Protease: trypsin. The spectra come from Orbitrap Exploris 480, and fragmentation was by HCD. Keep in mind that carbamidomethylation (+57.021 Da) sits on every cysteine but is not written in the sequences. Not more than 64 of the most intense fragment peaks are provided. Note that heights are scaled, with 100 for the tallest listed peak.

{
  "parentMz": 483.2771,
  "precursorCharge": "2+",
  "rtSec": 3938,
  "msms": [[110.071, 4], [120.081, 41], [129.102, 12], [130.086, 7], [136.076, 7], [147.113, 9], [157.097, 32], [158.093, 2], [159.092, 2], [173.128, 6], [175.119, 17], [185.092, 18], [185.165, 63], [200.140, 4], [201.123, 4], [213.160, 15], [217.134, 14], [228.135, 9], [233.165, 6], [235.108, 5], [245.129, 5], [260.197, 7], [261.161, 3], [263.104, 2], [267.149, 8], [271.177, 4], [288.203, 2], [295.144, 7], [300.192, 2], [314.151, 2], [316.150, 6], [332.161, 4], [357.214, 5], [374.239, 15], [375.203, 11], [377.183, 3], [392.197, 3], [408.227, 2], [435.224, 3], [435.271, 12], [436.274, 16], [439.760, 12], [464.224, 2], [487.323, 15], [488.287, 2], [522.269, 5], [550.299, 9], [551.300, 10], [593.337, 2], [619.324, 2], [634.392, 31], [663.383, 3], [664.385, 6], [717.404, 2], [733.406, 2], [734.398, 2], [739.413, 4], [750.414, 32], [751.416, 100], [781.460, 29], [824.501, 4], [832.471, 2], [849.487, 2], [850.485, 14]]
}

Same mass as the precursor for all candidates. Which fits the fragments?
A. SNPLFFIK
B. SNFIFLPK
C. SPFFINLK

Answer: C (SPFFINLK). Per candidate, the matched b and y ions number 3 for A, 2 for B and 9 for C.

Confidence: firm, 99%
What each peak is: imm(F) = 120.08 | y1-H2O = 129.10 | y1-NH3 = 130.09 | y1 = 147.11 | a2 = 157.10 | b2 = 185.09 | y2 = 260.20 | b3-H2O = 314.15 | b3 = 332.16 | y3-NH3 = 357.21 | y3 = 374.24 | FIN internal = 375.20 | PFF internal = 392.20 | FFI internal = 408.23 | y7++ = 439.76 | y4 = 487.32 | FINL internal = 488.29 | FFIN internal = 522.27 | PFFIN internal = 619.32 | y5 = 634.39 | y6 = 781.46
Further peaks fit a co-eluting peptide: LVSLDFIR (2+), giving y1 = 175.12 | b2 = 213.16 | y2 = 288.20 | b3 = 300.19 | y3 = 435.27 | y4 = 550.30 | y5 = 663.38 | y6 = 750.41 | y7 = 849.49